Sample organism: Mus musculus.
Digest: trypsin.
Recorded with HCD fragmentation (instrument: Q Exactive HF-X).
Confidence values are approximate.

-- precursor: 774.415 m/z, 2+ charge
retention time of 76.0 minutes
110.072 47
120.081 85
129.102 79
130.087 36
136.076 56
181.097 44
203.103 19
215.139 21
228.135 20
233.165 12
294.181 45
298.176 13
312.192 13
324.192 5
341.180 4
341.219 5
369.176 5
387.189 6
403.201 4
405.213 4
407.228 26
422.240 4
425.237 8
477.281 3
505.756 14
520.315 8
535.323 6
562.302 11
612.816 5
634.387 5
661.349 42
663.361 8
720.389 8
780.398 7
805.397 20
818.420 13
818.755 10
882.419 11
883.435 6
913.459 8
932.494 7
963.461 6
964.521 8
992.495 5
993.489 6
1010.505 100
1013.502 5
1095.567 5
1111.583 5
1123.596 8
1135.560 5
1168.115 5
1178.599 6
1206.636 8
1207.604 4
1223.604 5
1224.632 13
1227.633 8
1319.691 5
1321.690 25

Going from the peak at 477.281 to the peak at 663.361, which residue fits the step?
The gap amounts to 186.080; the matching residue is tryptophan (W) at residue mass 186.079.

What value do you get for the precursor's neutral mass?
Neutral mass: 1546.815 Da; formula: (m/z − 1.00728) × 2.

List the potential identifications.
[Acetyl]-ALPTLPSYWSSRK (confidence 99%)

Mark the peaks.
y1-H2O (129.10); y1-NH3 (130.09); Y immonium (136.08); int. TL (215.14); int. LPT-H2O (294.18); int. LPS (298.18); int. LPT (312.19); b3 (324.19); b4-H2O (407.23); b4 (425.24); y4 (477.28); y8^2 (505.76); b5-H2O (520.32); y9^2 (562.30); y10^2 (612.82); y11^2 (661.35); y5 (663.36); y7 (913.46); y8-H2O (992.50); y8-NH3 (993.49); y8 (1010.51); y9 (1123.60); y10-H2O (1206.64); y10-NH3 (1207.60); y10 (1224.63); y11 (1321.69)

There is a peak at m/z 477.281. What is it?
The ion at m/z 477.281 is y4, corresponding to the last 4 residues (SSRK), charge 1+.

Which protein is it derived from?
Trichoplein keratin filament-binding protein (Tchp, Q3TVW5), residues 2 to 14.

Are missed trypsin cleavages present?
n = 1; after R12.